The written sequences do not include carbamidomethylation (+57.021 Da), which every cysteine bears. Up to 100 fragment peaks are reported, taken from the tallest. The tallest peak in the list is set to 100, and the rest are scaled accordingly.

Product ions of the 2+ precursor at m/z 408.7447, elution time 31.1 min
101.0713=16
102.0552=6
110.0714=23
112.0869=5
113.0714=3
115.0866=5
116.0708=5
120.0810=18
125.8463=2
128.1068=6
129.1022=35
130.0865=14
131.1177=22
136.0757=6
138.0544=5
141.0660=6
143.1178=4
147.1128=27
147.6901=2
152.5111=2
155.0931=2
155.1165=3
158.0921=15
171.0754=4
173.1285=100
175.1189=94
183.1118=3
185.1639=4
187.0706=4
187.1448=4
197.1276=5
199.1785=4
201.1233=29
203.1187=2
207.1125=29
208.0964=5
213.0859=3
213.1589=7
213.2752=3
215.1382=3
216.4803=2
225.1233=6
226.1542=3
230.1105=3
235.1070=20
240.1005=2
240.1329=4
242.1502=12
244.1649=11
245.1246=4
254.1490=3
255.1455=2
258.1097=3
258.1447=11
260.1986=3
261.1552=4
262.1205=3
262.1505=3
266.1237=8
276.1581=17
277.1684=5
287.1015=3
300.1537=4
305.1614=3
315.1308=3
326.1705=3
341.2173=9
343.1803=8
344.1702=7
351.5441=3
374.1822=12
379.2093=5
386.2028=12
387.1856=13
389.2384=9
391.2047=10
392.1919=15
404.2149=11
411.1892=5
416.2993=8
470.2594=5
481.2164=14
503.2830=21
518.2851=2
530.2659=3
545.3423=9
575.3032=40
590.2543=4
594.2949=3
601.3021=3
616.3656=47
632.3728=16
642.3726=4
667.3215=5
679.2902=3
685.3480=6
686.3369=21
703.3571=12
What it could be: {"TVIVQEK": "98%"}
Monoisotopic mass: 815.4753 Da
Share of listed intensity explained: 37%
Bond coverage: 5 of 6
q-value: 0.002
From protein: Low-density lipoprotein receptor-related protein 2 (Lrp2, A2ARV4)
Protein positions: 1591-1597
Ion assignments: 147.1128 y1 +K; 276.1581 y2 +E; 404.2149 y3 +Q; 503.2830 y4 +V; 616.3656 y5 +I; 201.1233 b2 +TV; 129.1022 y1-H2O; 130.0865 y1-NH3; 258.1447 y2-H2O; 386.2028 y3-H2O; 387.1856 y3-NH3; 183.1118 b2-H2O; 173.1285 a2; 341.2173 internal-IVQ; 470.2594 internal-IVQE; 101.0713 immonium Q; 102.0552 immonium E
Likely also present: HQTNISELKR/3 at m/z 409.23, with 175.1189 y1; 266.1237 b2; 416.2993 y3; 481.2164 b4; 545.3423 y4; 632.3728 y5

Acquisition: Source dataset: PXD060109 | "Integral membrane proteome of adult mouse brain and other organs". The origin of the sample is Mus musculus. The sample: genotype: wild type; material: kidney; extract: integral membrane fraction (carbonate-extracted); time: adult. Cleaved with trypsin.